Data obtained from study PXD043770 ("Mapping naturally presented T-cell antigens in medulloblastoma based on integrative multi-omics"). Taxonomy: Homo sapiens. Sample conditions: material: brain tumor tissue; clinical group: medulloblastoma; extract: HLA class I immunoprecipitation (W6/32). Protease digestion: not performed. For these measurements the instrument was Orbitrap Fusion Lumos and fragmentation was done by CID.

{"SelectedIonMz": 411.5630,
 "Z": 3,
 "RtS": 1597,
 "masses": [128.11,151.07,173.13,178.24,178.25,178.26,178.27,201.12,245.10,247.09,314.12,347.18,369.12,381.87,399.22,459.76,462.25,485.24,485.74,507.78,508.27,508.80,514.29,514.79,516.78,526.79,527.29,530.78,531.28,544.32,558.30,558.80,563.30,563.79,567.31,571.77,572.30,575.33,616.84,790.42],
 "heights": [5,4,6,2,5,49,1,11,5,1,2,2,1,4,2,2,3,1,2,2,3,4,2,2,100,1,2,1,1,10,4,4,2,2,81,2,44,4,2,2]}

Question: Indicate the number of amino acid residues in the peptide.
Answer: Residue count: 10.

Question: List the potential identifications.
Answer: VTNKSQIRTW
Reliability: firm

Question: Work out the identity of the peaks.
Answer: 462.25 (y3), 575.33 (y4), 790.42 (y6), 459.76 (y7^2), 516.78 (y8^2), 567.31 (y9^2), 201.12 (b2), 514.79 (b9^2), 558.30 (y4-NH3), 507.78 (y8-H2O^2), 508.27 (y8-NH3^2), 173.13 (a2), 616.84 (parent^2)

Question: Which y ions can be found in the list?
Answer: y3, y4, y6, y7, y8 and y9.